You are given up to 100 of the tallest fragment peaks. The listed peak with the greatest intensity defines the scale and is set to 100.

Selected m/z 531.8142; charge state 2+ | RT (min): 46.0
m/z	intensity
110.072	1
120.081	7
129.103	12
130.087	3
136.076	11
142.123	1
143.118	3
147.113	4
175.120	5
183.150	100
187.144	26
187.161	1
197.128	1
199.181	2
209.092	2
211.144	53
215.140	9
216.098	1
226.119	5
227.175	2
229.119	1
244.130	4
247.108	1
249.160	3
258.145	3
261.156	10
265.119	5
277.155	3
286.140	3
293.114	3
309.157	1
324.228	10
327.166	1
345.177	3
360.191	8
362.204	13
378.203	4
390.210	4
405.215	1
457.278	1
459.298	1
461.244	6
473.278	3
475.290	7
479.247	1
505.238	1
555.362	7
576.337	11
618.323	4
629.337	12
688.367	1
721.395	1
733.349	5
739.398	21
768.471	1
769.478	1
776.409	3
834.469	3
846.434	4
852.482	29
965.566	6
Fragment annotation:
147.113  y1 +K
261.156  y2 +N
362.204  y3 +T
475.290  y4 +L
576.337  y5 +T
739.398  y6 +Y
852.482  y7 +I
965.566  y8 +I
211.144  b2 +PI
324.228  b3 +I
129.103  y1-H2O
130.087  y1-NH3
244.130  y2-NH3
345.177  y3-NH3
457.278  y4-H2O
721.395  y6-H2O
834.469  y7-H2O
183.150  a2
187.144  int. TL-CO
197.128  int. TL-H2O
199.181  int. II-CO
215.140  int. TL
216.098  int. TN
227.175  int. II
247.108  int. YT-H2O
249.160  int. IY-CO
265.119  int. YT
277.155  int. IY
360.191  int. IYT-H2O
378.203  int. IYT
479.247  int. YTLT
136.076  Imm-Y
Sequences that fit:
* PIIYTLTNK (0.99)
Mods: none; Molecular formula: C50H83N11O14; Calculated monoisotopic mass: 1061.6121 Da; Precursor error: +1.6 ppm; Intensity explained: 80%; Backbone bonds with an ion: 8 of 8; From protein: Sphingosine 1-phosphate receptor 1 (S1PR1, P21453); Species: Homo sapiens; Order taken from the database: none

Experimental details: The biological material was derived from Homo sapiens. These are HCD spectra.